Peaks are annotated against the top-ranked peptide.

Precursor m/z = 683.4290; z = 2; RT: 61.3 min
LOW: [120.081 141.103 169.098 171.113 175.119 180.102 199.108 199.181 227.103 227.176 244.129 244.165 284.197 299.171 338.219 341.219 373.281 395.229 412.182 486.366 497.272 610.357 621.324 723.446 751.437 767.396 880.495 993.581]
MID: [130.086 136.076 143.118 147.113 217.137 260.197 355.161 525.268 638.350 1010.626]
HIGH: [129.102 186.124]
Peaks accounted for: 147.113 y1 +K | 260.197 y2 +L | 373.281 y3 +L | 486.366 y4 +L | 1010.626 y9 | 171.113 b2 +GL | 880.495 b9 | 993.581 b10 +L | 129.102 y1-H2O | 130.086 y1-NH3 | 338.219 b4-H2O | 143.118 a2 | 284.197 int GIL | 299.171 int QGI | 355.161 int PEQ | 412.182 int PEQG | 525.268 int PEQGI | 638.350 int PEQGIL
ID: GLGKPEQGILLLK (0.99)
Mods: none
Calculated monoisotopic mass: 1364.8391 Da
Error: +3.2 ppm
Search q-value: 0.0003
Species: Treponema denticola
Stretches of unproven order: G1-L2, G3-K4, P5-I9

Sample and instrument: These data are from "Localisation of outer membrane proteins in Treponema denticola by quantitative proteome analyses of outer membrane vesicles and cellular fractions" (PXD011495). The sample was obtained from Treponema denticola ATCC 35405. The sample: strain: ATCC 35405. Protease for the digest: trypsin. Run on Q Exactive, fragmented with HCD.